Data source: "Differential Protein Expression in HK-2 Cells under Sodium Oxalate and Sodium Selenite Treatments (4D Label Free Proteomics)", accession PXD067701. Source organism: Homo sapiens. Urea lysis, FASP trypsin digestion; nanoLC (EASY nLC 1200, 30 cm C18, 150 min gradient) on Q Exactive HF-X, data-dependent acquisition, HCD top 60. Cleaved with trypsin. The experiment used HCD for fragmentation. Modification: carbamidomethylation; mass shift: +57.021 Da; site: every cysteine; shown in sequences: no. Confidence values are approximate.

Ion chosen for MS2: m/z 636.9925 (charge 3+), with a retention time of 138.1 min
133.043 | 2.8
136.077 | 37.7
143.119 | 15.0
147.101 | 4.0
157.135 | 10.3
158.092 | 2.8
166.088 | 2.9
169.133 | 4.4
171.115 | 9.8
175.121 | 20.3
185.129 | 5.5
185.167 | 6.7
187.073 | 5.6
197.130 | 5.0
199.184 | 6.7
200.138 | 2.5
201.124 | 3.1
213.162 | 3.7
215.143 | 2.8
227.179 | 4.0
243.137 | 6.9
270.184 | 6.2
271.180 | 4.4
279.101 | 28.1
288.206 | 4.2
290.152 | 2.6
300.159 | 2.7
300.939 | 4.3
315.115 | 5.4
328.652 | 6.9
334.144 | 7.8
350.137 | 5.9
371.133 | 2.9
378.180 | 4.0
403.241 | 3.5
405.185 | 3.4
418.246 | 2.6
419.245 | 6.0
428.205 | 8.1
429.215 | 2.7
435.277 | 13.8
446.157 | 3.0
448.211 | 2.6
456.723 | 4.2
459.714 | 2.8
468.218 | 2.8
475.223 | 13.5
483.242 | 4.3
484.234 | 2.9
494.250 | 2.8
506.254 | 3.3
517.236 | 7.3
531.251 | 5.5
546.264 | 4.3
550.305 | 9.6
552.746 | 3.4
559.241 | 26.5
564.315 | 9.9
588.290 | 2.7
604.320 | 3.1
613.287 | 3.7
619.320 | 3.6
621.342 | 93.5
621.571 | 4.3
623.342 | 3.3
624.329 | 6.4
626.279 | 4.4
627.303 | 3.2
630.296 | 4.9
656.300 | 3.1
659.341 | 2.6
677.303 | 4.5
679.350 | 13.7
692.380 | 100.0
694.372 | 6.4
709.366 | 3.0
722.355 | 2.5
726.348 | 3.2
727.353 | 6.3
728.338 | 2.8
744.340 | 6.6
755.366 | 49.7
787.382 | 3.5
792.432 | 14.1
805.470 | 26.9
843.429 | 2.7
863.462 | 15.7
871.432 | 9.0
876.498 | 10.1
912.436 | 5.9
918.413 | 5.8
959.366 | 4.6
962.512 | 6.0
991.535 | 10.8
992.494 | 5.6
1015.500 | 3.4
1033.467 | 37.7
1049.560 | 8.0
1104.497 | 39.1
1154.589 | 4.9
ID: MPGCLPVYDALAGEFIR
Confidence: 98%
Formula: C86H133N21O24S2; Theoretical neutral mass: 1907.9274 Da; Mass error: +14.8 ppm; Matched intensity: 65%; Bond coverage: 13 of 16; Source protein: Endoplasmic reticulum resident protein 29 (ERP29, P30040)
Ions assigned:
692.380 → y6
621.342 → y5
755.366 → b7
1104.497 → b10
136.077 → Y immonium
1033.467 → b9
279.101 → internal YD
805.470 → y7
559.241 → b5
175.121 → y1
435.277 → y3
475.223 → internal PVYD
991.535 → y9
157.135 → internal AL-CO
876.498 → y8
564.315 → y4
334.144 → internal GEF
350.137 → internal YDA
918.413 → b8
187.073 → internal DA
185.129 → internal AL
531.251 → a5
315.115 → internal PGC
197.130 → internal PV
1154.589 → y10
271.180 → y2-NH3
546.264 → internal PVYDA
288.206 → y2
403.241 → y7++
656.300 → b6
604.320 → y5-NH3
446.157 → b4
133.043 → C(cam) immonium
158.092 → y1-NH3
300.159 → internal DAL
418.246 → y3-NH3